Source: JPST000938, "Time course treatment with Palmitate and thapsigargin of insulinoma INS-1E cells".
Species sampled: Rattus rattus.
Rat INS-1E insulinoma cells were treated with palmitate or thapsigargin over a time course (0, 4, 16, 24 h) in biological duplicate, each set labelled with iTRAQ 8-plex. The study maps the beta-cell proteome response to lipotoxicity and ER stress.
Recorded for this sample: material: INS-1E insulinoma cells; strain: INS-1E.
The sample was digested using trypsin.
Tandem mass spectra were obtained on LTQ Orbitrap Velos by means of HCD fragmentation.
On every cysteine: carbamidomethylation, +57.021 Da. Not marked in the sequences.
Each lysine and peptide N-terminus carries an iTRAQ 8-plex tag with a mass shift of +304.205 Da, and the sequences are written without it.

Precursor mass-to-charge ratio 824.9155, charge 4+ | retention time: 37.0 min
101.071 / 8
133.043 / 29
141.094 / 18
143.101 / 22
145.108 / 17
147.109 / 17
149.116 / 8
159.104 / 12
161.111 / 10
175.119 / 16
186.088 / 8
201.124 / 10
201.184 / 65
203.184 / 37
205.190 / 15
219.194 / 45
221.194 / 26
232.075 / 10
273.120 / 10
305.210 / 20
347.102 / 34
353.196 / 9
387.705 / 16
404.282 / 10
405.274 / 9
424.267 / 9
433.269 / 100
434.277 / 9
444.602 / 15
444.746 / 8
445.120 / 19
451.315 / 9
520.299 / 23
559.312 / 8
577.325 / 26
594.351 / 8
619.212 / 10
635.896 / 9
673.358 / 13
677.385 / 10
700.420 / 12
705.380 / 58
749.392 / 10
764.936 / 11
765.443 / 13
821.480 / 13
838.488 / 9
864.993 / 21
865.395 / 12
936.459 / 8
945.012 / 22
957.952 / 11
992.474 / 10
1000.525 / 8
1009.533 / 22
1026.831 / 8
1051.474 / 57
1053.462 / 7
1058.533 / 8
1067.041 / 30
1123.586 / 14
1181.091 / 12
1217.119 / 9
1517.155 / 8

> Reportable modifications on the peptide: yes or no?
Negative.

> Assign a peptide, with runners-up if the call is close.
QSGQCADIDECSLEEKACKR
ID confidence: confident, 99%

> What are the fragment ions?
- b1, 433.269
- b4, 705.380
- b7, 1051.474
- int CAD, 347.102
- y12++, 1067.041
- imm. C(cam), 133.043
- b3, 577.325
- b2, 520.299
- y10++, 945.012
- y11++, 1009.533
- y9++, 864.993
- cleaved tag, 305.210
- y1, 175.119
- y13++, 1123.586
- y11+++, 673.358
- y7++ isotope, 765.443
- y8++, 821.480
- y6++, 700.420
- y14++, 1181.091
- y7++, 764.936
- int SL, 201.124
- a4, 677.385
- int CA, 232.075
- int SGQ, 273.120
- y13+++, 749.392
- a1, 405.274
- y4, 838.488
- b1 isotope, 434.277
- y5++, 635.896
- y5+++, 424.267
- b3-H2O, 559.312
- imm. Q, 101.071
- int GQ, 186.088
- b6, 936.459
- y12-NH3++, 1058.533
- y11-H2O++, 1000.525

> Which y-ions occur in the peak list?
y1, y4, y5, y6, y7, y8, y9, y10, y11, y12, y13 and y14.